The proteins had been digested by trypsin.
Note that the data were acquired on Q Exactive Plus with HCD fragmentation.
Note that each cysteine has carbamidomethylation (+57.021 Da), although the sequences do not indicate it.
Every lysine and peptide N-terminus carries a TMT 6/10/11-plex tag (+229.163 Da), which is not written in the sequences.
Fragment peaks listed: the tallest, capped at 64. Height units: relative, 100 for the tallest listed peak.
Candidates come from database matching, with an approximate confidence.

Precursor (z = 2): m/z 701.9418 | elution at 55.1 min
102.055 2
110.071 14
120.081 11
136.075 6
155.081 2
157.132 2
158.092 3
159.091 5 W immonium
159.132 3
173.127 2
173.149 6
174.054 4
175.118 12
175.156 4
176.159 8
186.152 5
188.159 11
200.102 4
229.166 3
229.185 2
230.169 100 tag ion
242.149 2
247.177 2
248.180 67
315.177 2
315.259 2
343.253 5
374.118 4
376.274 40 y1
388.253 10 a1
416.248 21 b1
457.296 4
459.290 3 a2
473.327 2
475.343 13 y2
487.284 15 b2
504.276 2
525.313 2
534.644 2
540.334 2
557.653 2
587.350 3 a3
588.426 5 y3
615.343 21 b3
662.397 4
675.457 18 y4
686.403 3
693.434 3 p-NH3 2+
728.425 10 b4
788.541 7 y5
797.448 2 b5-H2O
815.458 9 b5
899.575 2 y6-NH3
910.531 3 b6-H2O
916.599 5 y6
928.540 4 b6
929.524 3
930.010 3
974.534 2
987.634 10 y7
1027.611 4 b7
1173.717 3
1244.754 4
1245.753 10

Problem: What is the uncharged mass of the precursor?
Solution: Applying (m/z − 1.00728) × 2 yields 1401.869 Da.

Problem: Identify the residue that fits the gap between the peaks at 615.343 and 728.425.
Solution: Subtraction gives 113.082, which matches the residue mass of leucine or isoleucine (L/I) (113.084).

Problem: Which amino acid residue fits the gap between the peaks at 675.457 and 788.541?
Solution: Observed difference: 113.084. Matching residue: leucine or isoleucine (L/I). Residue mass: 113.084.

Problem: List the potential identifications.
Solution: WAQISLVK
P(correct): 99%
Not ruled out: none